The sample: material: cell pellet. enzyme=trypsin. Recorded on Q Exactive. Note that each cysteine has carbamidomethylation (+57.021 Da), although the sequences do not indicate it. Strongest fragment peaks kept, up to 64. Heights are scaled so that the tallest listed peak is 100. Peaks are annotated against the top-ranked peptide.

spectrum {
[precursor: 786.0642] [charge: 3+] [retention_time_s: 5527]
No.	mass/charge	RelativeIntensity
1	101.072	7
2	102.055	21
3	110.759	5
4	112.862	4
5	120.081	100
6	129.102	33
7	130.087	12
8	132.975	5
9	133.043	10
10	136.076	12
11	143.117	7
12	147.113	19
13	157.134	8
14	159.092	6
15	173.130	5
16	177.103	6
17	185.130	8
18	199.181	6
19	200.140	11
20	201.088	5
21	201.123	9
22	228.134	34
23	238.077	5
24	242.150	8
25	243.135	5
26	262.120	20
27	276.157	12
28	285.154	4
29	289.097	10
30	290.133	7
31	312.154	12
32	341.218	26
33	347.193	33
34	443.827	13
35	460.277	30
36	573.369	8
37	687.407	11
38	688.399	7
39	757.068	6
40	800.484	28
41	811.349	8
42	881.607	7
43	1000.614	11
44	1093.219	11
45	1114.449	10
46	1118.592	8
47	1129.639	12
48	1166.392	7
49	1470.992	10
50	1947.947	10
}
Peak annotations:
- 147.11: y1+ +K
- 276.16: y2+ +E
- 347.19: y3+ +A
- 460.28: y4+ +L
- 573.37: y5+ +I
- 687.41: y6+ +N
- 800.48: y7+ +L
- 1000.61: y9+ +SL
- 1129.64: y10+ +E
- 262.12: b3+ +GFG
- 1114.45: b10+
- 129.10: y1-H2O+
- 130.09: y1-NH3+
- 177.10: a2+
- 157.13: AI-CO internal
- 173.13: SL-CO internal
- 185.13: AI internal
- 200.14: LN-CO internal
- 201.09: AE internal
- 201.12: SL internal
- 228.13: LN internal
- 243.14: IE internal
- 289.10: CQ internal
- 341.22: LLN internal
- 101.07: Imm-Q
- 102.06: Imm-E
- 120.08: Imm-F
- 133.04: Imm-C(cam)
Peptide: GFGVCQSCFAIESLLNILAEK - 0.99
PTMs: only the fixed ones
Formula: C104H166N26O32S2
Monoisotopic mass: 2355.1603 Da
Share of listed intensity explained: 75%
Order not fixed by the main ion series: G1-G3, V4-A10, S13-L14